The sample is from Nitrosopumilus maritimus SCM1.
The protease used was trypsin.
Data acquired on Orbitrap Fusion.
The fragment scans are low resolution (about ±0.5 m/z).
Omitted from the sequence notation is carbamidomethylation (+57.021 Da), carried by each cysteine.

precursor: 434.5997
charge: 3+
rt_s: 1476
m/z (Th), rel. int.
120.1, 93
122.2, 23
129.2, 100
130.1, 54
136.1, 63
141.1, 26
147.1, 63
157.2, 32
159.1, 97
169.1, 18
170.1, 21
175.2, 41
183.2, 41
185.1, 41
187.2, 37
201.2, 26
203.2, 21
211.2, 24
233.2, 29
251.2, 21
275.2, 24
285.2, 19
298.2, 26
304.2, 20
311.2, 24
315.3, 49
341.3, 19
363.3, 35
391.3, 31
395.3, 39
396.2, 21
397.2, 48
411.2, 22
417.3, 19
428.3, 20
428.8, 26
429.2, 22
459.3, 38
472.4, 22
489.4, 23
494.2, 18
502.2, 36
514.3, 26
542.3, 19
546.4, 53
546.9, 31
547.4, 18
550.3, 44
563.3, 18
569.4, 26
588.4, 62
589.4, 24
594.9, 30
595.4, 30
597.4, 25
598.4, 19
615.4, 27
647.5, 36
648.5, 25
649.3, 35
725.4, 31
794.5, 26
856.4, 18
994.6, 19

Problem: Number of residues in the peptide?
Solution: The peptide has 12 residues.

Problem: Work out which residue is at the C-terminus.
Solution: Lysine, symbol K.

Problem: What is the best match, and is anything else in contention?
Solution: IPPSLFGTTLKK (confidence 99%)

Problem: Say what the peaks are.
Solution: [(147.1, "y1+"), (275.2, "y2+"), (489.4, "y4+"), (647.5, "y6+"), (794.5, "y7+"), (994.6, "y9+"), (546.4, "y10++"), (594.9, "y11++"), (397.2, "y11+++"), (211.2, "b2+"), (395.3, "b4+"), (514.3, "b10++"), (129.2, "y1-H2O+"), (472.4, "y4-NH3+"), (569.4, "b11-H2O++"), (183.2, "a2+"), (428.8, "p-H2O+++"), (120.1, "imm F")]